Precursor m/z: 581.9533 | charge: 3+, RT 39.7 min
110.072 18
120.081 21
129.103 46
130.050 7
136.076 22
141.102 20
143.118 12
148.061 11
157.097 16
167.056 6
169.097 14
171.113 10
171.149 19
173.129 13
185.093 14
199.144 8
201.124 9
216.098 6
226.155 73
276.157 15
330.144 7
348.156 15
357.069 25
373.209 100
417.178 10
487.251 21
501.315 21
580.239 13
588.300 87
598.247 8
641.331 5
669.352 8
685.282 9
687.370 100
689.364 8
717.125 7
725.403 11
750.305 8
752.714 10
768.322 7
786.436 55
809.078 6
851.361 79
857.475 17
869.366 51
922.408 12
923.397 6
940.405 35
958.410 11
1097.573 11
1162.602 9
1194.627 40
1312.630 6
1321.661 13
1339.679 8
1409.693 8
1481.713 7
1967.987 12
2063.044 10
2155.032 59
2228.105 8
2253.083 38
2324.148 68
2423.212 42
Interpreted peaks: {"y1": 148.061, "y2": 276.157, "y3": 373.209, "y4": 487.251, "y5": 588.300, "y6": 687.370, "y7": 786.436, "y8": 857.475, "b2": 185.093, "b3": 348.156, "b5": 598.247, "b6": 685.282, "b9": 958.410, "y1-18": 130.050, "y6-18": 669.352, "b3-18": 330.144, "b4-18": 417.178, "b5-18": 580.239, "b7-18": 768.322, "b8-18": 869.366, "b9-18": 940.405, "a2": 157.097, "internal-AV-28": 143.118, "internal-AV": 171.113, "internal-VV-28": 171.149, "internal-VT-28": 173.129, "internal-VV": 199.144, "internal-VT": 201.124, "internal-TN": 216.098, "internal-PK": 226.155, "imm. Y": 136.076}
Assignment: SPYSYSTTAVVTNPKE
Confidence: almost certain
Elemental formula: C77H118N18O28; Precursor error: +1.0 ppm; Intensity explained: 54%; Backbone bonds with an ion: 12 of 15; Protein: Transthyretin (TTR, P02766); Organism: Homo sapiens; Measured neutral mass: 1742.838 Da

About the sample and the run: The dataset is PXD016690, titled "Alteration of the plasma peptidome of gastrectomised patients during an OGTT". Organism of origin: Homo sapiens. Sample details: material: blood plasma; extract: acetonitrile precipitation and HLB solid-phase extraction (peptides). A protease was not used on the sample before the peptides were measured. MS instrument: Q Exactive.